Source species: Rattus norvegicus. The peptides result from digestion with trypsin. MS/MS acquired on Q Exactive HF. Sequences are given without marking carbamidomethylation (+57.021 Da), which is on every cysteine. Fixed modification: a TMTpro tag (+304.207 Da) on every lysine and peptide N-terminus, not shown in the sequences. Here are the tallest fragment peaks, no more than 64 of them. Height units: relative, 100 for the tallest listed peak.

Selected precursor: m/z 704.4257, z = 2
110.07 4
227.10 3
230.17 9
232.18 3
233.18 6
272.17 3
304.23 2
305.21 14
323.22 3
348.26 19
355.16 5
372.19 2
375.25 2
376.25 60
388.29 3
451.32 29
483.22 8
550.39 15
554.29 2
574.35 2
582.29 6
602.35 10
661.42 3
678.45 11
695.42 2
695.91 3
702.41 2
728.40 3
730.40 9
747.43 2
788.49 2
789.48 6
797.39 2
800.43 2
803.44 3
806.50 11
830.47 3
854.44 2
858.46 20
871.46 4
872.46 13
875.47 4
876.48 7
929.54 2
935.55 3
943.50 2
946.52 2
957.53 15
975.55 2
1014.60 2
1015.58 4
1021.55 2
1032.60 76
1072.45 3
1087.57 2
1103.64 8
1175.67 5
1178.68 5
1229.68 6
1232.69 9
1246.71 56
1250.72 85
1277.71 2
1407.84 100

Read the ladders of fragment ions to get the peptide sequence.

The precursor at m/z 704.4257, charge 2+, has a neutral mass of 1406.837 Da.

Reading the y ions from the C-terminus, with water plus a proton (19.018) as the start:
y1 451.32: +432.30 = K(+304.21)
y2 550.39: +99.07 = V
y3 678.45: +128.06 = Q
y4 806.50: +128.05 = Q
y5 935.55: +129.05 = E
y6 1032.60: +97.05 = P
Last y ion to whole peptide (MH+): 375.24 = A with the terminal +304.21

The b-ion series, read from the N-terminus, with a start of 1.007 (one proton):
b1 376.25: +375.24 = A with the terminal +304.21
b3 602.35: +226.10 = a gap, perhaps E + P
b4 730.40: +128.05 = Q
b5 858.46: +128.06 = Q
b6 957.53: +99.07 = V
Last b -> MH+ - H2O (whole peptide): 432.30 = K(+304.21)

So the match is APEQQVK, and its mass works out to 1406.838 Da.

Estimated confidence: confident
Annotated peaks: 451.32 y(1); 550.39 y(2); 678.45 y(3); 806.50 y(4); 935.55 y(5); 1032.60 y(6); 376.25 b(1); 602.35 b(3); 730.40 b(4); 858.46 b(5); 957.53 b(6); 661.42 y(3)-NH3; 788.49 y(4)-H2O; 789.48 y(4)-NH3; 1014.60 y(6)-H2O; 1015.58 y(6)-NH3; 348.26 a(1); 574.35 a(3); 702.41 a(4); 830.47 a(5); 929.54 a(6); 695.42 prec-H2O^2; 695.91 prec-NH3^2; 1407.84 prec; 227.10 int. PE; 355.16 int. PEQ; 483.22 int. PEQQ; 582.29 int. PEQQV; 305.21 cleaved tag